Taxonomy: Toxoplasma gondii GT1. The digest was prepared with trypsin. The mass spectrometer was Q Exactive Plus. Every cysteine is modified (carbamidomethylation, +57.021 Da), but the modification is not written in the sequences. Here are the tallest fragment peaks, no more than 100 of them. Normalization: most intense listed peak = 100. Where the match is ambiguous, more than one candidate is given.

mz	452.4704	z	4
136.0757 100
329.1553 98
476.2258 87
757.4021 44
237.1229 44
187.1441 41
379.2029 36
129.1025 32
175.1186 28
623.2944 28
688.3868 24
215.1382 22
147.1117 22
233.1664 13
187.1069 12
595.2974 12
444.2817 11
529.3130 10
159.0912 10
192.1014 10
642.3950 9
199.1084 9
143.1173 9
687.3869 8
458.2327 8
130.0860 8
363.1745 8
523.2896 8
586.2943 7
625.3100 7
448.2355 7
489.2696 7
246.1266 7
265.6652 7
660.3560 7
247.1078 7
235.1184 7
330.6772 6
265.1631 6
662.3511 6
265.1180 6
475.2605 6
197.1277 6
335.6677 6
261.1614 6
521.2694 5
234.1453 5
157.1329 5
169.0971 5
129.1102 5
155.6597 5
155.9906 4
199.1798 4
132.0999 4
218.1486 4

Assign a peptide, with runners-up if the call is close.
RGDFFYTYPHQFTK 99%

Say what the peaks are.
y1-H2O 129.1025 | y1-NH3 130.0860 | imm. Y 136.0757 | y1 147.1117 | int PH 235.1184 | int YT-CO 237.1229 | int YT-H2O 247.1078 | int YT 265.1180 | b3 329.1553 | y5++ 330.6772 | y6++ 379.2029 | b4 476.2258 | y4 523.2896 | a5 595.2974 | b5 623.2944 | y5 660.3560 | y6 757.4021

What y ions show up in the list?
y1, y4, y5 and y6.

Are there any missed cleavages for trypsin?
The count is 1, after R1.